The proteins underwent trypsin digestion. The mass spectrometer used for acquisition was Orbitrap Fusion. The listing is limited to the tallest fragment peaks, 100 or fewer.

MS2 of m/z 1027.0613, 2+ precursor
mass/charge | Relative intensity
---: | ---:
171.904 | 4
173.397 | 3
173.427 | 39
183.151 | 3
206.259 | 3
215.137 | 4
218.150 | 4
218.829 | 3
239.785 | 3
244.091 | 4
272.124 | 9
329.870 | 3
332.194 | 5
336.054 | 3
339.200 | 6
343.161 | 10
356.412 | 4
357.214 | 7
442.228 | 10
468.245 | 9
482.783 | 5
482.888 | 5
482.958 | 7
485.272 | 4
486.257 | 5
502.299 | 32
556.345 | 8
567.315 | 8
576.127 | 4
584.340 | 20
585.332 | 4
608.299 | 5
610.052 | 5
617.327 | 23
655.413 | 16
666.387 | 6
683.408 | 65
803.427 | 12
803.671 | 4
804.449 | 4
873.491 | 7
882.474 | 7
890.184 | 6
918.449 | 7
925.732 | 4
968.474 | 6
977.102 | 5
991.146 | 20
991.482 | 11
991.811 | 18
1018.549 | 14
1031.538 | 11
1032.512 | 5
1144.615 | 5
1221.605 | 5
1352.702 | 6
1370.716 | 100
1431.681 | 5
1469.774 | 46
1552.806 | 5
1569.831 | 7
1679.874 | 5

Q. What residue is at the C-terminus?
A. K = lysine.

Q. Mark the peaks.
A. 218.150 [y2], 244.091 [internal-DQ], 272.124 [internal-VDG], 332.194 [y3], 339.200 [b3-H2O], 343.161 [internal-DQV], 357.214 [b3], 442.228 [internal-DQVV], 468.245 [b4-NH3], 485.272 [b4], 502.299 [y5], 556.345 [a5], 567.315 [b5-NH3], 584.340 [b5], 617.327 [y6], 655.413 [a6], 666.387 [b6-NH3], 683.408 [b6], 803.427 [y8], 918.449 [y9], 1018.549 [prec-NH3^2+], 1031.538 [y10], 1144.615 [y11], 1352.702 [y13-H2O], 1370.716 [y13], 1469.774 [y14], 1679.874 [y16-NH3]

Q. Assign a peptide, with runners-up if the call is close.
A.
1) KIDQVVPEIIDSVDGLNAK | 99%

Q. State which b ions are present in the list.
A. b3, b4, b5 and b6.

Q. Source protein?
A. Aldehyde-alcohol dehydrogenase (adhE, A0A3E2V859, Enterocloster citroniae), residues 4 to 22.

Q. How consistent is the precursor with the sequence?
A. -1.1 ppm, based on a calculated m/z of 1027.0624.